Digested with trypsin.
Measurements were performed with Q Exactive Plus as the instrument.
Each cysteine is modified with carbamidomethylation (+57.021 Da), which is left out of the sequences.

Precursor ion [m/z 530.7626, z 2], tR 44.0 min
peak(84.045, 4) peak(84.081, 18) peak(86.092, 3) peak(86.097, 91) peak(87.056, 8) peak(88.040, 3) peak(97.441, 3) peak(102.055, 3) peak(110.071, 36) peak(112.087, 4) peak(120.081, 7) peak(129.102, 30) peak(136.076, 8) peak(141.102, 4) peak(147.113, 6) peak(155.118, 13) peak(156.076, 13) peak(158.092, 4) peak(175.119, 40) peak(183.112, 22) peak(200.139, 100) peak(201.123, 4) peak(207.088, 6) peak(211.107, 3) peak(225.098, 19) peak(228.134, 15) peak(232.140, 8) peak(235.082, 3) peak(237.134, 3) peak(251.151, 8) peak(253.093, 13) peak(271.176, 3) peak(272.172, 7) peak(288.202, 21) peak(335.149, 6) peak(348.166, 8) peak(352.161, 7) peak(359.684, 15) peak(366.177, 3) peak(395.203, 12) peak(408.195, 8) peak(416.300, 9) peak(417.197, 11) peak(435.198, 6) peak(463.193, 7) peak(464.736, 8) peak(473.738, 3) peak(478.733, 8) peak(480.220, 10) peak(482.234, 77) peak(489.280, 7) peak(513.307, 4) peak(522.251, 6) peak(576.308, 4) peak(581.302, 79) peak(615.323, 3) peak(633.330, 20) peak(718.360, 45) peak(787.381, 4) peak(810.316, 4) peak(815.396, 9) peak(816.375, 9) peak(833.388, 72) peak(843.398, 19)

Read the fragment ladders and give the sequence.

Neutral mass 1059.511 Da (precursor m/z 530.7626, 2+).

y fragments, read from the C-terminus, starting with one water and one proton (19.018):
y1 175.119: +156.101 = R
y2 232.140: +57.021 = G
y3 395.203: +163.063 = Y
y4 482.234: +87.031 = S
y5 581.302: +99.068 = V
y6 718.360: +137.058 = H
y7 833.388: +115.028 = possibly D
Between the last y ion and the whole peptide (MH+): 227.13 = maybe A + R, or L/I + N, or Q + V; order not shown

b ladder, starting at 1.007 for a proton, read from the N-terminus:
b2 228.134: +227.127 = maybe A + R, or L/I + N, or Q + V; order not shown
b4 480.220: +252.086 = maybe D + H; order not shown

From these steps alone: (227.127 Da)(115.028 Da)HVSYGR.

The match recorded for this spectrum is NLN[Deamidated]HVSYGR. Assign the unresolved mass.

NL weighs 227.127, for the gap of 227.127.
N[Deamidated] weighs 115.027, for the gap of 115.028.
Whole peptide: calculated 1059.510 Da, measured 1059.511.

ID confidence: 0.99
Assignments: imm. L/I = 86.097, a1 = 87.056, imm. H = 110.071, imm. R-NH3 = 112.087, imm. Y = 136.076, y1-NH3 = 158.092, y1 = 175.119, a2 = 200.139, b2-NH3 = 211.107, N[Deamidated]H-CO internal = 225.098, b2 = 228.134, y2 = 232.140, HV internal = 237.134, N[Deamidated]H internal = 253.093, N[Deamidated]HV internal = 352.161, y6(2+) = 359.684, LN[Deamidated]H internal = 366.177, y3 = 395.203, y7-H2O(2+) = 408.195, y7(2+) = 417.197, b4-NH3 = 463.193, y8-H2O(2+) = 464.736, y8(2+) = 473.738, b4 = 480.220, y4 = 482.234, parent-NH3(2+) = 522.251, y5 = 581.302, y6 = 718.360, y7 = 833.388